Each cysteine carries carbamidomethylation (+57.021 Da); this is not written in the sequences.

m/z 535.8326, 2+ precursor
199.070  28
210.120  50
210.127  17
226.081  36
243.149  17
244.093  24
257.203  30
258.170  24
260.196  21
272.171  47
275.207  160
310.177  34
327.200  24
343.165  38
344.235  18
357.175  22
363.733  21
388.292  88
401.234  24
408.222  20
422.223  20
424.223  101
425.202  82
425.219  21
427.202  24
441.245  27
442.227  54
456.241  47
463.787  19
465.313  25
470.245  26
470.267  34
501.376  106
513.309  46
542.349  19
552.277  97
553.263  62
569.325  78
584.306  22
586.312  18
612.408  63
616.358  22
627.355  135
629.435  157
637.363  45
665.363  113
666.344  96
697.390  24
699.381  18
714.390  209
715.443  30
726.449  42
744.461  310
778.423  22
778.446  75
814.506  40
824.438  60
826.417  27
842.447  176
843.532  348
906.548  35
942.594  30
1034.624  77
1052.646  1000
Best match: QVVDQLIKK - 99%
Modifications: none
Molecular formula: C48H87N13O14
Calculated mass: 1069.6495 Da
Bonds covered: 7 of 8
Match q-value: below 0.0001
Source protein: Probable periplasmic serine endoprotease DegP-like (htrA, P0C114)
Location: 296-304
Organism: Brucella abortus
Residues whose order the peaks leave open: none
Peaks accounted for: b(2)-H2O at 210.127; int DQ at 244.093; y(2) at 275.207; b(3)-NH3 at 310.177; b(3) at 327.200; int DQL at 357.175; y(6)-H2O++ at 363.733; y(3) at 388.292; b(4)-H2O at 424.223; b(4)-NH3 at 425.202; b(4) at 442.227; y(4) at 501.376; b(5)-H2O at 552.277; b(5)-NH3 at 553.263; y(5)-NH3 at 612.408; y(5) at 629.435; b(6)-H2O at 665.363; b(6)-NH3 at 666.344; y(6)-H2O at 726.449; y(6) at 744.461; b(7)-H2O at 778.446; y(7) at 843.532; b(8)-H2O at 906.548; y(8) at 942.594

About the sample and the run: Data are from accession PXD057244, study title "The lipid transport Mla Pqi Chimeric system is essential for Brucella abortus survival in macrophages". Taxon: Brucella abortus. Sample conditions: material: cell lysate; extract: Strep-tag affinity pull-down of MpcA (MagStrep XT beads). The digest was prepared with trypsin. Run on timsTOF Pro.